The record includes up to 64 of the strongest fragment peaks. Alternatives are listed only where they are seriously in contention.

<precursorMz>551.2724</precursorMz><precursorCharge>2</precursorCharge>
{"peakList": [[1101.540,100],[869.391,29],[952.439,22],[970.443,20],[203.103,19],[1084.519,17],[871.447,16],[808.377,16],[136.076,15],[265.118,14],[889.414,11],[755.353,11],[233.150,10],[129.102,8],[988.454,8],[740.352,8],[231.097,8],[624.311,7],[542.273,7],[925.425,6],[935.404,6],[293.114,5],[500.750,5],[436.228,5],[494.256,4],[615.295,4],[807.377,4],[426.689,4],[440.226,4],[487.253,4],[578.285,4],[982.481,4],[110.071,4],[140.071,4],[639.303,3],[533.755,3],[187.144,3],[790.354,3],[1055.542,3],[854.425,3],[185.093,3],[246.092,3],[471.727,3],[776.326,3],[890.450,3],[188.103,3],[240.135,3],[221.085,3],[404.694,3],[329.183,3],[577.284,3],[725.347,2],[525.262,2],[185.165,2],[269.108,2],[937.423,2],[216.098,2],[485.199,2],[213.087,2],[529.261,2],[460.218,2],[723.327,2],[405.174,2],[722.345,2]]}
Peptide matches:
1. TEKQHMNTI - 0.99
Calculated mass: 1100.5284 Da | Backbone bonds with an ion: 7 of 8 | From protein: Coiled-coil domain-containing protein 186 (CCDC186, Q7Z3E2) | Species: Homo sapiens | Measured neutral mass: 1100.530 Da | Residues the ladder does not order: K3-Q4
Annotation: 233.150 = y2; 615.295 = y5; 871.447 = y7; 436.228 = y7^2; 500.750 = y8^2; 231.097 = b2; 487.253 = b4; 624.311 = b5; 755.353 = b6; 869.391 = b7; 970.443 = b8; 329.183 = y3-18; 725.347 = y6-18; 854.425 = y7-17; 982.481 = y8-18; 213.087 = b2-18; 426.689 = b7-17^2; 952.439 = b8-18; 203.103 = a2; 542.273 = p-18^2; 1101.540 = p; 525.262 = internal KQHM; 110.071 = Imm-H

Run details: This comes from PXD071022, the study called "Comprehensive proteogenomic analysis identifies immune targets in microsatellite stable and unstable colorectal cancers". The specimen is from Homo sapiens. Conditions of this sample: material: primary tumor tissue (large intestine); clinical group: mucinous adenocarcinoma; extract: HLA class I peptides (W6/32 immunoprecipitation). The workflow contained no protease digestion step. Instrument used: Orbitrap Ascend.